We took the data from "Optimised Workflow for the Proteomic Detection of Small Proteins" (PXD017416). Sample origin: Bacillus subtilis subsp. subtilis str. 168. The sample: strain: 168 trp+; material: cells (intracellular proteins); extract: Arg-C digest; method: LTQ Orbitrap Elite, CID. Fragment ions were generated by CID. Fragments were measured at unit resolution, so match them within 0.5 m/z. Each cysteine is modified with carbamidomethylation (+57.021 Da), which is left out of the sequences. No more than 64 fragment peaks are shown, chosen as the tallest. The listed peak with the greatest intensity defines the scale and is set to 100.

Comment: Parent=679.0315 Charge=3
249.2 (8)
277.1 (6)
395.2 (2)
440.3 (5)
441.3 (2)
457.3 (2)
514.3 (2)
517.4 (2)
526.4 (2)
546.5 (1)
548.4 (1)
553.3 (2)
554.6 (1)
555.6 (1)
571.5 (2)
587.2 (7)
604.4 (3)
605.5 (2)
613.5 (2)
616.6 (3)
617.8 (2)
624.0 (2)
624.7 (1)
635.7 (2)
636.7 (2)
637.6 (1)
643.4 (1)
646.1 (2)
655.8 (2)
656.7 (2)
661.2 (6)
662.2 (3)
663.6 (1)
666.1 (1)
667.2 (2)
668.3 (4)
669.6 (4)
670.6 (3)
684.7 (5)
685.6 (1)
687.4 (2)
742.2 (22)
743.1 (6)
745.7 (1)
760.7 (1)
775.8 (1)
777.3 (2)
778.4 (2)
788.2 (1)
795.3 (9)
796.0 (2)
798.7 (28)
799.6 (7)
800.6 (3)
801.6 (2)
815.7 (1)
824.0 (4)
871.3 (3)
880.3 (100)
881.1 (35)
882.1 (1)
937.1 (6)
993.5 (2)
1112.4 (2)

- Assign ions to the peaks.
  517.4 → y5
687.4 → y7 +AV
571.5 → y12²⁺
684.7 → y14²⁺ +PE
742.2 → y15²⁺ +D
798.7 → y16²⁺ +L
880.3 → y17²⁺ +Y
587.2 → y17³⁺
277.1 → b2 +YL
440.3 → b3 +Y
553.3 → b4 +L
668.3 → b5 +D
795.3 → b15²⁺
249.2 → a2
441.3 → b3 M+1

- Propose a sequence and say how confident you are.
  YLYLDPEVGGKIAVAEAAR - near certain

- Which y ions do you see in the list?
  y5, y7, y12, y14, y15, y16 and y17.

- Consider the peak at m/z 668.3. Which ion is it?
  Ion b5 is the peak at m/z 668.3: the first 5 residues (YLYLD), charge 1+.

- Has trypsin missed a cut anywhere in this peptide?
  1 left uncut: after K11.